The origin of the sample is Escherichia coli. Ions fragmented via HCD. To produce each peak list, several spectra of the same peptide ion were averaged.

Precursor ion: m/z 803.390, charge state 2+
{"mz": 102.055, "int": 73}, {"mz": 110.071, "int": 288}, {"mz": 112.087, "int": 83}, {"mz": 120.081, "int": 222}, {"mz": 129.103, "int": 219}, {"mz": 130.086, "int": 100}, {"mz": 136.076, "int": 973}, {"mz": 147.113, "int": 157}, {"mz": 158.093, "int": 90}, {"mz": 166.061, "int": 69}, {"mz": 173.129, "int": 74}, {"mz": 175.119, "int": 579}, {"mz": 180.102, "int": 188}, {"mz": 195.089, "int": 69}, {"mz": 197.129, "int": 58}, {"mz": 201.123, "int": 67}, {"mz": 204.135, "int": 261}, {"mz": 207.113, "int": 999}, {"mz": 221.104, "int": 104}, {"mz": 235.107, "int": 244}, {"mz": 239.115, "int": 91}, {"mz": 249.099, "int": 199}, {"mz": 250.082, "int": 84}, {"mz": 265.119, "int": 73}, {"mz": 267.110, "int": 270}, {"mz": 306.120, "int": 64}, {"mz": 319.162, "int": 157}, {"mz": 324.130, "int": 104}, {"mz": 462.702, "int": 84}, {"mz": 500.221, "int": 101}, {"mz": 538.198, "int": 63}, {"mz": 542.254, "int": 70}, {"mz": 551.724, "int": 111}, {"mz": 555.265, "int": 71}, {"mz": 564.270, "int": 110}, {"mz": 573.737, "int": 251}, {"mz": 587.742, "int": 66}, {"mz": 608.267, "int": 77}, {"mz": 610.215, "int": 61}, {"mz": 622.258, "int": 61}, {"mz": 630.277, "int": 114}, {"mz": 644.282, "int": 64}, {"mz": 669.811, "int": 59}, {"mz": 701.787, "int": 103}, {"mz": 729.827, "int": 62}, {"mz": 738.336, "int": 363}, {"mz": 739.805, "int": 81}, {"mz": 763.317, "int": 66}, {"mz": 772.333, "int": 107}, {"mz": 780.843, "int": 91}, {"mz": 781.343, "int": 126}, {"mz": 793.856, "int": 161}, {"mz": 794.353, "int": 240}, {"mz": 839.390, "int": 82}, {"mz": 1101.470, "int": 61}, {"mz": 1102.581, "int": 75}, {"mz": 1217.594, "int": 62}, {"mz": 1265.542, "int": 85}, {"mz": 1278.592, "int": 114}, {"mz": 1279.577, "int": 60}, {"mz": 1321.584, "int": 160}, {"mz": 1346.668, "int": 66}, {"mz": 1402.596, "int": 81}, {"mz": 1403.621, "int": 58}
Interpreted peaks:
102.055 imm. E
112.087 imm. R-NH3
158.093 y1-NH3+
175.119 y1+
197.129 b2-CH4SO+
738.336 y13-NH3++
794.353 parent-H2O++
1102.581 y10+
1217.594 y11+
Leading candidate: LM[Oxidation]QDC[Carbamidomethyl]AAQVVEGIR
Confidence: tentative